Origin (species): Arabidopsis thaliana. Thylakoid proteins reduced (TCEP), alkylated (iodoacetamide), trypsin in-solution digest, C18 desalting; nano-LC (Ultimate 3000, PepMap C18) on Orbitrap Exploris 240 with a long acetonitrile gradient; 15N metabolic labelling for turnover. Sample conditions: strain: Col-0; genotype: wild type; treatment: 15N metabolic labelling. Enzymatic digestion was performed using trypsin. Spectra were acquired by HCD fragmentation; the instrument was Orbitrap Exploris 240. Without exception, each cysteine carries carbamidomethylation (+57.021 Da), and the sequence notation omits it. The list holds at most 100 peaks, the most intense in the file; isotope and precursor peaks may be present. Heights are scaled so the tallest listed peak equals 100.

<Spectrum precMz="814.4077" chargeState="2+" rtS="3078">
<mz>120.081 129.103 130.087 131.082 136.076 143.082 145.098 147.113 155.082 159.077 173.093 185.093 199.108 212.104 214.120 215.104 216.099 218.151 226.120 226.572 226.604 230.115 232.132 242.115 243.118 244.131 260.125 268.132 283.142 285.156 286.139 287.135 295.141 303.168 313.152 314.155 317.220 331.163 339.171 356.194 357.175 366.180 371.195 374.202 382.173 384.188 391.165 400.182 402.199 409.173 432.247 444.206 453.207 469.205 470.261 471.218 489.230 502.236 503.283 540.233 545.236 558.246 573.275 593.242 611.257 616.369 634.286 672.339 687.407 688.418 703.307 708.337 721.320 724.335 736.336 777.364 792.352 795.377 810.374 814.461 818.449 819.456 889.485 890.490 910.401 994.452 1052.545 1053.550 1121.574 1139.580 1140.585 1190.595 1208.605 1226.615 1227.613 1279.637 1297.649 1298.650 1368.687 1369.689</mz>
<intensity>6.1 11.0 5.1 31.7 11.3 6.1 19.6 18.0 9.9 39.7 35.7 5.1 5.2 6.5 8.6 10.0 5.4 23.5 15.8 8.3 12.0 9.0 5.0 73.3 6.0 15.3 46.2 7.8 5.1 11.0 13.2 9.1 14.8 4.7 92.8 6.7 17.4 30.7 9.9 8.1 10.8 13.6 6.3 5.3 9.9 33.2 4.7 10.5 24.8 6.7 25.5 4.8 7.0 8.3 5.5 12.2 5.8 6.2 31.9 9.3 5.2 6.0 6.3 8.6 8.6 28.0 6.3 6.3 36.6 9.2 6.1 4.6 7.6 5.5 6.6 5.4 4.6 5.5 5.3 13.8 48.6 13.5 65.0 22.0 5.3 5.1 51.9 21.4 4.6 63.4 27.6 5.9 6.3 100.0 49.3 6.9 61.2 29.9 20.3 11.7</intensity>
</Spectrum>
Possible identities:
1. SATAASSYAMALADVAK, probability 0.99
Formula: C69H114N18O25S | Calculated mass: 1626.7923 Da | Backbone bonds with an ion: 15 of 16 | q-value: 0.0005 | From protein: ATP synthase subunit delta, chloroplastic (ATPD, Q9SSS9) | Protein's organism: Arabidopsis thaliana | Precursor neutral mass: 1626.801 Da | Specificity: one end was not made by the enzyme | Stretches of unproven order: S1-A2
Assigned peaks:
| m/z | ion |
|---|---|
| 147.113 | y1 |
| 218.151 | y2 |
| 317.220 | y3 |
| 432.247 | y4 |
| 503.283 | y5 |
| 616.369 | y6 |
| 687.407 | y7 |
| 818.449 | y8 |
| 889.485 | y9 |
| 1052.545 | y10 |
| 1139.580 | y11 |
| 1226.615 | y12 |
| 1297.649 | y13 |
| 1368.687 | y14 |
| 159.077 | b2 |
| 260.125 | b3 |
| 331.163 | b4 |
| 402.199 | b5 |
| 489.230 | b6 |
| 129.103 | y1-18 |
| 130.087 | y1-17 |
| 1121.574 | y11-18 |
| 1208.605 | y12-18 |
| 1279.637 | y13-18 |
| 242.115 | b3-18 |
| 313.152 | b4-18 |
| 384.188 | b5-18 |
| 471.218 | b6-18 |
| 721.320 | b8-18 |
| 792.352 | b9-18 |
| 131.082 | a2 |
| 232.132 | a3 |
| 303.168 | a4 |
| 374.202 | a5 |
| 143.082 | int(AA) |
| 145.098 | int(AT-28) |
| 155.082 | int(AT-18) |
| 173.093 | int(AT) |
| 212.104 | int(AAS-18) |
| 215.104 | int(DV) |
| 226.120 | int(ATA-18) |
| 230.115 | int(AAS) |
| 244.131 | int(ATA) |
| 286.139 | int(ADV) |
| 357.175 | int(ADVA) |
| 371.195 | int(ALAD) |
| 409.173 | int(ASSY) |
| 136.076 | immonium Y |
| 243.118 | b3-18 isotope |
| 314.155 | b4-18 isotope |
| 819.456 | y8 isotope |
| 890.490 | y9 isotope |
| 1053.550 | y10 isotope |
| 1140.585 | y11 isotope |
| 1227.613 | y12 isotope |
| 1298.650 | y13 isotope |
| 1369.689 | y14 isotope |